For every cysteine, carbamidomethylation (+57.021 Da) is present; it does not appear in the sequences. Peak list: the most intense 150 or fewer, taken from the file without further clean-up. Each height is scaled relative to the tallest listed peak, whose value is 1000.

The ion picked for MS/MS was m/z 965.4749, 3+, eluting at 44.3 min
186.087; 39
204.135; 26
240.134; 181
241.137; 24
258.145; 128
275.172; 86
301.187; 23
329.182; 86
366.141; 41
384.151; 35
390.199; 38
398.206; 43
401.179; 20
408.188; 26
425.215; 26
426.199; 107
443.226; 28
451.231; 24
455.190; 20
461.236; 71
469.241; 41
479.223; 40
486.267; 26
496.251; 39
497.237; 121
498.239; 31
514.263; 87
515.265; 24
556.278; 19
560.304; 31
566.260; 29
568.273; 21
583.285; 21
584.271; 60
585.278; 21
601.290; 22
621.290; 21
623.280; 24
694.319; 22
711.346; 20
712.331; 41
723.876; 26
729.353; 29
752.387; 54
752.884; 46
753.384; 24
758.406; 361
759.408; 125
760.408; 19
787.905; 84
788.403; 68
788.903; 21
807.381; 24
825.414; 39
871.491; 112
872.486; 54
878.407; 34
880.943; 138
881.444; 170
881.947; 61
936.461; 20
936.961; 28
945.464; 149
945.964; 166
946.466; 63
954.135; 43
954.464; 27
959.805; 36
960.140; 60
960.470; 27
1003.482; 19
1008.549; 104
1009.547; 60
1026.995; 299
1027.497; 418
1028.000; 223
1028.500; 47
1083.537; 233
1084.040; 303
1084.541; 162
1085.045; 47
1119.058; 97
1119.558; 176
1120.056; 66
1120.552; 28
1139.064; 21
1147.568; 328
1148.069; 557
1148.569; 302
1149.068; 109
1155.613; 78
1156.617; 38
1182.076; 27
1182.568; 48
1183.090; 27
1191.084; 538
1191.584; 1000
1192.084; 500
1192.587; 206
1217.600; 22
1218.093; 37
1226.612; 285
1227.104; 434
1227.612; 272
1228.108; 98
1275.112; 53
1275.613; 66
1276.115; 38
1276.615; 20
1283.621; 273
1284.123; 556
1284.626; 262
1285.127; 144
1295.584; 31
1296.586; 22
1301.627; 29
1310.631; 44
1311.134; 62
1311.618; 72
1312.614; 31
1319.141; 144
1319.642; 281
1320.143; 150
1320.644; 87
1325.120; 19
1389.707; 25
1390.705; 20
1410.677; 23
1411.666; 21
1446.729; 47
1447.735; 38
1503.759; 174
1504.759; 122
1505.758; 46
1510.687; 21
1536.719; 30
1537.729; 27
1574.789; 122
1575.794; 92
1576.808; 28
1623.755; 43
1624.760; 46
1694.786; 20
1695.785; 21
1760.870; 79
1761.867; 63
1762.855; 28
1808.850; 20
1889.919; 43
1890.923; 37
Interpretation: GSIANASGALYEWAGGYAFHLPTVADAGK - 0.99
Modified residues: none
Elemental formula: C132H192N34O40
Theoretical neutral mass: 2893.4035 Da
Mass error: -0.2 ppm
Source protein: Uncharacterized protein (FEAC_09450, A0A0D8FVC6)
Order not shown by the fragments: S2-I3, Y17-A18, P22-T23, G28-K29
Ions assigned:
204.135 → y2+
275.172 → y3+
390.199 → y4+
461.236 → y5+
560.304 → y6+
758.406 → y8+
871.491 → y9+
1008.549 → y10+
1155.613 → y11+
1389.707 → y13+
1446.729 → y14+
723.876 → y14++
1503.759 → y15+
752.387 → y15++
1574.789 → y16+
787.905 → y16++
1760.870 → y17+
880.943 → y17++
1889.919 → y18+
945.464 → y18++
1026.995 → y19++
1083.537 → y20++
1119.058 → y21++
1147.568 → y22++
1191.084 → y23++
1226.612 → y24++
1283.621 → y25++
1319.141 → y26++
946.466 → y28+++
258.145 → b3+
329.182 → b4+
443.226 → b5+
514.263 → b6+
601.290 → b7+
729.353 → b9+
1217.600 → b24++
1310.631 → b26++
936.461 → y18-H2O++
1139.064 → y22-NH3++
1182.076 → y23-H2O++
1182.568 → y23-NH3++
1218.093 → y24-NH3++
1275.112 → y25-NH3++
1410.677 → y28-NH3++
240.134 → b3-H2O+
425.215 → b5-H2O+
426.199 → b5-NH3+
496.251 → b6-H2O+
497.237 → b6-NH3+
583.285 → b7-H2O+
584.271 → b7-NH3+
711.346 → b9-H2O+
712.331 → b9-NH3+
825.414 → b10-NH3+
1301.627 → b26-H2O++
301.187 → a4+
486.267 → a6+
959.805 → prec-NH3+++
186.087 → internal-AN
241.137 → b3-H2O+ iso1
498.239 → b6-NH3+ iso1
515.265 → b6+ iso1
585.278 → b7-NH3+ iso1
752.884 → y15++ iso1
753.384 → y15++ iso2
759.408 → y8+ iso1
760.408 → y8+ iso2
788.403 → y16++ iso1
788.903 → y16++ iso2
881.444 → y17++ iso1
881.947 → y17++ iso2
936.961 → y18-H2O++ iso1
945.964 → y18++ iso1
960.140 → prec-NH3+++ iso1
960.470 → prec-NH3+++ iso2
1009.547 → y10+ iso1
1027.497 → y19++ iso1
1028.000 → y19++ iso2
1028.500 → y19++ iso3
1084.040 → y20++ iso1
1084.541 → y20++ iso2
1085.045 → y20++ iso3
1119.558 → y21++ iso1
1120.056 → y21++ iso2
1120.552 → y21++ iso3
1148.069 → y22++ iso1
1148.569 → y22++ iso2
1149.068 → y22++ iso3
1156.617 → y11+ iso1
1191.584 → y23++ iso1
1192.084 → y23++ iso2
1192.587 → y23++ iso3
1227.104 → y24++ iso1
1227.612 → y24++ iso2
1228.108 → y24++ iso3
1275.613 → y25-NH3++ iso1
1276.115 → y25-NH3++ iso2
1276.615 → y25-NH3++ iso3
1284.123 → y25++ iso1
1284.626 → y25++ iso2
1285.127 → y25++ iso3
1311.134 → b26++ iso1
1319.642 → y26++ iso1
1320.143 → y26++ iso2
1320.644 → y26++ iso3
1390.705 → y13+ iso1
1447.735 → y14+ iso1
1504.759 → y15+ iso1
1505.758 → y15+ iso2
1575.794 → y16+ iso1
1576.808 → y16+ iso2
1761.867 → y17+ iso1
1890.923 → y18+ iso1

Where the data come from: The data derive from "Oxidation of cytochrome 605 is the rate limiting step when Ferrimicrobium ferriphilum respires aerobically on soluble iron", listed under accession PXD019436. Source organism: Ferrimicrobium acidiphilum DSM 19497. Sample conditions: strain: DSM 19497; material: cells. enzyme=trypsin. Spectra from Orbitrap Fusion, fragmentation method HCD.